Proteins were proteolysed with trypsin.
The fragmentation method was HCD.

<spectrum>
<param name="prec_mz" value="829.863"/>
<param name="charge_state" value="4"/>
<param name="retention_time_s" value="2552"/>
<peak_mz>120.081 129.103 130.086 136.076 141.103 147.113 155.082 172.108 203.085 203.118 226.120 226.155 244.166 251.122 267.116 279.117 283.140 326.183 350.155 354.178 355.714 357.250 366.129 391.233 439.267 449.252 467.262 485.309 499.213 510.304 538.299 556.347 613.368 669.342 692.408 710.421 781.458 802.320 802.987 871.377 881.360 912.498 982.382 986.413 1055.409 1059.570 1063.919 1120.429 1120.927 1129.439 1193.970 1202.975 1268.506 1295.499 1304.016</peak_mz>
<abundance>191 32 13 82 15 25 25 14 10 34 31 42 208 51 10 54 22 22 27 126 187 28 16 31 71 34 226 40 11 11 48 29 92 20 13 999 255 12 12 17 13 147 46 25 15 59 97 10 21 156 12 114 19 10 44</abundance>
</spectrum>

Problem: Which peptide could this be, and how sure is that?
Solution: APDTNKEDDSKDNDSESDYMFMAPGAGAIPK
ID confidence: 99%

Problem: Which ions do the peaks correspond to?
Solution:
ion	m/z
immonium F	120.08
y1-H2O	129.10
y1-NH3	130.09
immonium Y	136.08
a2	141.10
y1	147.11
int PG	155.08
int MA	203.09
int APG	226.12
y2-H2O	226.16
y2	244.17
int MF-CO	251.12
int MF	279.12
int PGAG	283.14
int FMA	350.16
int PGAGA	354.18
y8^2	355.71
y3	357.25
int SDY	366.13
y9^2	391.23
int PGAGAI	467.26
y5	485.31
b5	499.21
y6	556.35
y7	613.37
y8	710.42
y9	781.46
b21^3	802.32
b8	871.38
b16^2	881.36
y10	912.50
b18^2	982.38
b9	986.41
y11	1059.57
b19^2	1063.92
b20-H2O^2	1120.43
b20-NH3^2	1120.93
b20^2	1129.44
b21-H2O^2	1193.97
b21^2	1202.98
b22^2	1268.51
b23-NH3^2	1295.50
b23^2	1304.02

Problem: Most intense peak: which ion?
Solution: m/z 710.421 is y8: the last 8 residues (PGAGAIPK), charge 1+.

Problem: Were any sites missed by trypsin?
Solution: 2; cleavage was missed after K6 and K11.